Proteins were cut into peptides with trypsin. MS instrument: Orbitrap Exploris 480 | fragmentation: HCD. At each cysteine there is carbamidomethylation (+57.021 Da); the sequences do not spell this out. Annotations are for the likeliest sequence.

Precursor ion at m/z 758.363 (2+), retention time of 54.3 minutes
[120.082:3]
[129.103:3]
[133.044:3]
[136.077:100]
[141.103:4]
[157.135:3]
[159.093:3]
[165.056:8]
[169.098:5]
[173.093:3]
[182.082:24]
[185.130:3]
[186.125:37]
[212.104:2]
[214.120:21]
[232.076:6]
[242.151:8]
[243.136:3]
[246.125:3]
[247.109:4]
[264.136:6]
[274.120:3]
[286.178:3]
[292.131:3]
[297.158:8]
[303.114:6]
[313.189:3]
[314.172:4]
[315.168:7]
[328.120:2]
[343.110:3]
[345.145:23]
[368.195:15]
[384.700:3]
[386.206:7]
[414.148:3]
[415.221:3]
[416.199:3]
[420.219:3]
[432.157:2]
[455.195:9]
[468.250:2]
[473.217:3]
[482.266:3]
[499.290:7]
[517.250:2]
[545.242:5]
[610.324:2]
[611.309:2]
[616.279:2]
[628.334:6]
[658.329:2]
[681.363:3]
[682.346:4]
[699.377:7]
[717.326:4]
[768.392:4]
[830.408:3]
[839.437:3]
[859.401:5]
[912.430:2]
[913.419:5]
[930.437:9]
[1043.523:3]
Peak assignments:
m/z 133.044: immonium C(cam)
m/z 136.077: immonium Y
m/z 157.135: int(AL-CO)
m/z 173.093: int(TA)
m/z 182.082: y1
m/z 185.130: int(AL)
m/z 186.125: a2
m/z 214.120: b2
m/z 232.076: int(AC)
m/z 242.151: int(LQ)
m/z 243.136: int(LE)
m/z 264.136: int(QY-CO)
m/z 286.178: int(TAL)
m/z 292.131: int(QY)
m/z 297.158: b3-H2O
m/z 303.114: int(ACA)
m/z 313.189: int(ALQ)
m/z 314.172: int(ALE)
m/z 315.168: b3
m/z 345.145: y2
m/z 368.195: b4-H2O
m/z 386.206: b4
m/z 415.221: int(TALE)
m/z 416.199: int(ACAL)
m/z 432.157: int(EACA)
m/z 455.195: y3-H2O
m/z 473.217: int(CALQ)
m/z 482.266: b5-NH3
m/z 499.290: b5
m/z 610.324: b6-H2O
m/z 611.309: b6-NH3
m/z 628.334: b6
m/z 681.363: b7-H2O
m/z 682.346: b7-NH3
m/z 699.377: b7
m/z 859.401: b8
m/z 912.430: b9-H2O
m/z 913.419: b9-NH3
m/z 930.437: b9
m/z 1043.523: b10
Putative peptide: NVTALEACALQYY (confidence 99%)
Modified residues: only the fixed ones
Chemical formula: C67H102N16O22S
Calculated monoisotopic mass: 1514.7075 Da
Cleavages seen: 11 of 12
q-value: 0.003
Neutral mass: 1514.711 Da